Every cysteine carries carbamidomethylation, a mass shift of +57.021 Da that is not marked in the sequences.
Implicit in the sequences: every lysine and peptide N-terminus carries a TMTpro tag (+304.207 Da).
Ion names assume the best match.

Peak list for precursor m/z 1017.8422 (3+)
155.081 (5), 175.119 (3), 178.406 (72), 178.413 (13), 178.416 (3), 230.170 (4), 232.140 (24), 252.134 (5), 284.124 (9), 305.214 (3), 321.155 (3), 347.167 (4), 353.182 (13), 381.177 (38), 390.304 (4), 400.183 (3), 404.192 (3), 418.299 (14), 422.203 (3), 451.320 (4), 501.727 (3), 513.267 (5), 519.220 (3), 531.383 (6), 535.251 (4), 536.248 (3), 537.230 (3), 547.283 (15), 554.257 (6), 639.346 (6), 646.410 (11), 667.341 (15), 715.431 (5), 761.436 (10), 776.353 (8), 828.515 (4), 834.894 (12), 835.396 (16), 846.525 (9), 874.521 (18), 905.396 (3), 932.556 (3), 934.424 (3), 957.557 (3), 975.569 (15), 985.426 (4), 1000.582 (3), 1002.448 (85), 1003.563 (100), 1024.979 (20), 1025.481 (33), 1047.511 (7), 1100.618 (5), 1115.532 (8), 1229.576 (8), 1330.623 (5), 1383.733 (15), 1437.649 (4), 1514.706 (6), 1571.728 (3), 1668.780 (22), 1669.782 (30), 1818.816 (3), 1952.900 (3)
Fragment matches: internal PG (155.081) | y1 (175.119) | y2 (232.140) | internal PPG (252.134) | internal PGE (284.124) | intact tag (305.214) | y3 (347.167) | internal EPPG (381.177) | a1 (390.304) | internal PSTN (400.183) | b1 (418.299) | y9++ (501.727) | internal PSTNI (513.267) | b2 (531.383) | internal PPGEPG (535.251) | y5 (547.283) | internal PGPSTN (554.257) | b3 (646.410) | b4 (761.436) | y7 (776.353) | y16++ (834.894) | y16++ iso1 (835.396) | a5 (846.525) | b5 (874.521) | y8 (905.396) | a6 (975.569) | y9-NH3 (985.426) | y9 (1002.448) | b6 (1003.563) | y20++ (1024.979) | y20++ iso1 (1025.481) | b7 (1100.618) | y10 (1115.532) | y11 (1229.576) | y12 (1330.623) | b10 (1383.733) | y14 (1514.706) | y15 (1571.728) | y16 (1668.780) | y16 iso1 (1669.782)
Putative peptide: LLDS(fo)LEPPGEPGPSTNIPENDTVDGR, 0.75

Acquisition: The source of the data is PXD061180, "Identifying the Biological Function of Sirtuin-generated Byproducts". The sample was prepared from Homo sapiens. Recorded for this sample: strain: HCT116; material: cell lysate; extract: soluble fraction after 48-58 °C heat gradient; multiplexed treatments: water control, O-acetyl-ADP-ribose, ADP-ribose, nicotinamide, NAD, AMP (1 mM each). The sample was digested using trypsin. How were the spectra acquired? On Orbitrap Fusion Lumos, using HCD.